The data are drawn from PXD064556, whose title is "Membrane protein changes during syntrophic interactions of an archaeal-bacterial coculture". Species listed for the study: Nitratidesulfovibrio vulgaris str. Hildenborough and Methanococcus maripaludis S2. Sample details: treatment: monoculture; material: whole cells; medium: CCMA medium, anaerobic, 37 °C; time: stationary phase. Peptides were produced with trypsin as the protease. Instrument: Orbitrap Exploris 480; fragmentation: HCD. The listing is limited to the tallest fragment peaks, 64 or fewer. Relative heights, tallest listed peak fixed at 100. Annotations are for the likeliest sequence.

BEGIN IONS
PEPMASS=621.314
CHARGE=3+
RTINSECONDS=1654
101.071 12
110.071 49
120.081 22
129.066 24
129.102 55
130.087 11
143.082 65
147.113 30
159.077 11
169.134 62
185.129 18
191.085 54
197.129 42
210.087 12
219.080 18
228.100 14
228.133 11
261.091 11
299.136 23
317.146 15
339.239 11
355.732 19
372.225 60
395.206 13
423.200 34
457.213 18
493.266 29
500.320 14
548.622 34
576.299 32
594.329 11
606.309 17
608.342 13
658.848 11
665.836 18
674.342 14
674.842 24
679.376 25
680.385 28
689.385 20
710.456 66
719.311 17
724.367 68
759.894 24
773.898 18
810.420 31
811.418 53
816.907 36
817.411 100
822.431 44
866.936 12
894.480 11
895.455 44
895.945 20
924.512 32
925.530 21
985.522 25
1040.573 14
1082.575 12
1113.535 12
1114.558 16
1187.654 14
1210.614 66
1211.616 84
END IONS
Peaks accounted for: 724.367 (y12^2); 710.456 (y6); 372.225 (y3); 129.102 (y1-H2O); 191.085 (a2); 822.431 (y14^2); 548.622 (y14^3); 147.113 (y1); 120.081 (immonium F); 355.732 (y6^2); 773.898 (y13^2); 457.213 (internal-PVME); 219.080 (b2); 719.311 (internal-PVMEFD); 1187.654 (y10); 500.320 (y4); 1040.573 (y9); 101.071 (immonium Q); 594.329 (y10^2); 130.087 (y1-NH3); 339.239 (internal-PIK); 658.848 (y11^2)
ID: SMPVMEFDNTPIKPQK
Est. probability: 99%
Mods: none
Matched intensity: 34%
Bonds covered: 10 of 15
Source protein: Acetolactate synthase (ilvB, Q6LZH8)